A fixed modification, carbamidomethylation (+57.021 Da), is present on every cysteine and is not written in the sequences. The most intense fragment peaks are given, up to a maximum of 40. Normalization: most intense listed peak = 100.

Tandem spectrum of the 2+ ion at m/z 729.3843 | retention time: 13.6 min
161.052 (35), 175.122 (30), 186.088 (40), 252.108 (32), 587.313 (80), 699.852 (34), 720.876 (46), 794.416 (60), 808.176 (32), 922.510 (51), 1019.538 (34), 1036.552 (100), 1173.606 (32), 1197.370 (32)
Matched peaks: 175.122 y1+ +R, 794.416 y7+, 922.510 y8+ +K, 1036.552 y9+ +N, 1173.606 y10+ +H, 587.313 y10++, 186.088 b2+ +AN, 1019.538 b10+, 720.876 prec-NH3++, 252.108 int. HN
Possible identities:
  ANVHNKNVAATYR (99%)
PTMs: none | Calculated mass: 1456.7535 Da | Share of listed intensity explained: 79% | Bonds covered: 7 of 12 | Precursor neutral mass: 1456.754 Da | Order taken from the database: A1-N2, N7-A10, T11-Y12

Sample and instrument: The sample: organism: Plasmodium falciparum. Digestion enzyme: trypsin. Peptides were fragmented with HCD.